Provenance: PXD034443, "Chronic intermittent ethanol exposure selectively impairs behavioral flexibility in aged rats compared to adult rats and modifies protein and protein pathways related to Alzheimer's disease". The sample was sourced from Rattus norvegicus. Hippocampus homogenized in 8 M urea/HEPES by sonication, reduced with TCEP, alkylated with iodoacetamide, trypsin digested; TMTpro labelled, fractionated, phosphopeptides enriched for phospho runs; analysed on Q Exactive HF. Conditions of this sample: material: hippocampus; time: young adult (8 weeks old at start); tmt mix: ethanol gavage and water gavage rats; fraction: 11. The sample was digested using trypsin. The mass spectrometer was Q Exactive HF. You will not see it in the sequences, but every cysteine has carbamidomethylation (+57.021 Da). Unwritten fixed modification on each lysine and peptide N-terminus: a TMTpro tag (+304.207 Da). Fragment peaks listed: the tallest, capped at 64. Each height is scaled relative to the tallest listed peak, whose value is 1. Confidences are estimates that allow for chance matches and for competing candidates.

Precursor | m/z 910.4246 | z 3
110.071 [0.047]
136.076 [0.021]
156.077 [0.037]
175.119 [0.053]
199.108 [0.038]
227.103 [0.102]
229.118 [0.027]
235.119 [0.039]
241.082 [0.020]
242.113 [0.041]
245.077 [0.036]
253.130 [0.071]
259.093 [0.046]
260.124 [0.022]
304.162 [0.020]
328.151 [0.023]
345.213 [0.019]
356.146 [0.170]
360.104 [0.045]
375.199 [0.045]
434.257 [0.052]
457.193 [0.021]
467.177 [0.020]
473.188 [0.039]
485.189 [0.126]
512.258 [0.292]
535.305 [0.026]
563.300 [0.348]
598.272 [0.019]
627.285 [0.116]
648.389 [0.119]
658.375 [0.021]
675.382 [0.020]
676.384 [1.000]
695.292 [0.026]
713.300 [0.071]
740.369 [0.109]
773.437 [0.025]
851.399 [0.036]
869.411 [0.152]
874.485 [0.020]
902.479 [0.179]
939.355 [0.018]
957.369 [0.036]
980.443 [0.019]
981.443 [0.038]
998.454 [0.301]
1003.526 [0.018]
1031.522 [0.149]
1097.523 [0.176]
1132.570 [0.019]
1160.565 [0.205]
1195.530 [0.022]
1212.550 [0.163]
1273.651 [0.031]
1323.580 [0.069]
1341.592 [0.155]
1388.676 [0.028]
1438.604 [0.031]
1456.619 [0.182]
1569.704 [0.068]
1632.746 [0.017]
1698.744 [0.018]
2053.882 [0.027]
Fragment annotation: 676.384 -> b3, 563.300 -> b2, 998.454 -> y8, 512.258 -> y4, 1160.565 -> b7, 1456.619 -> y12, 902.479 -> b5, 1097.523 -> y9, 356.146 -> internal PEE, 1212.550 -> y10, 1341.592 -> y11, 869.411 -> y7, 1031.522 -> b6, 485.189 -> internal PEEE, 648.389 -> a3, 627.285 -> y5, 740.369 -> y6, 227.103 -> internal PE, 713.300 -> internal PEEELN(+0.98), 1323.580 -> y11-H2O, 1569.704 -> y13, 175.119 -> y1, 434.257 -> b1, 110.071 -> immonium H, 259.093 -> internal EE, 375.199 -> y3, 360.104 -> internal N(+0.98)ED, 473.188 -> internal LN(+0.98)ED, 199.108 -> internal PE-CO, 245.077 -> internal N(+0.98)E, 851.399 -> y7-H2O, 1273.651 -> b8, 1438.604 -> y12-H2O, 1388.676 -> b9, 229.118 -> internal LN(+0.98), 2053.882 -> y17, 535.305 -> a2, 773.437 -> b4, 1195.530 -> y10-NH3, 658.375 -> b3-H2O, 874.485 -> a5, 241.082 -> internal EE-H2O, 304.162 -> y2, 598.272 -> internal PEEEL, 1132.570 -> a7, 980.443 -> y8-H2O, 1698.744 -> y14, 1003.526 -> a6, 1632.746 -> b11
Sequences that fit: {"EEIPEEELN(+0.98)EDVEEIDHAER": "99%"}
Bonds covered: 19 of 19
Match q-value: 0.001
Protein match: Plasma membrane calcium-transporting ATPase 2 (Atp2b2, P11506)
Protein positions: 1102-1121
Precursor neutral mass: 2728.252 Da